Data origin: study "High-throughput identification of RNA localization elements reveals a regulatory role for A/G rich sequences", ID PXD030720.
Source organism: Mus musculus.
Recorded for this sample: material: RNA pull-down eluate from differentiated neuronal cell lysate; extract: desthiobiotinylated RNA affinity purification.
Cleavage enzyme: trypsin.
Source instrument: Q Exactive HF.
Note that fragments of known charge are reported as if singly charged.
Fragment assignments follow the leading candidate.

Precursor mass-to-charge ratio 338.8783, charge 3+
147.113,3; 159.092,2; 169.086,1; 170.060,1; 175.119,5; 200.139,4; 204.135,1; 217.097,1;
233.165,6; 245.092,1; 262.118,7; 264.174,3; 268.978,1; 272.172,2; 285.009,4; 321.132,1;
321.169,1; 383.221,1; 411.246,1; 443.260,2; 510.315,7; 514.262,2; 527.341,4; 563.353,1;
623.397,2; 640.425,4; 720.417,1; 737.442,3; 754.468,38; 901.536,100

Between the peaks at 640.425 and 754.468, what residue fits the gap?
They sit 114.043 apart, and that matches asparagine (N) (residue mass 114.043).

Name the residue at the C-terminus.
Arginine [R].

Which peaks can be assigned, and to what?
175.12 -> y1; 272.17 -> y2; 527.34 -> y4; 264.17 -> y4++; 640.43 -> y5; 754.47 -> y6; 901.54 -> y7; 411.25 -> y3-NH3; 510.32 -> y4-NH3; 623.40 -> y5-NH3; 737.44 -> y6-NH3; 233.17 -> a2; 262.12 -> int FN

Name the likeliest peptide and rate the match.
LFNIVRPR, probability 0.99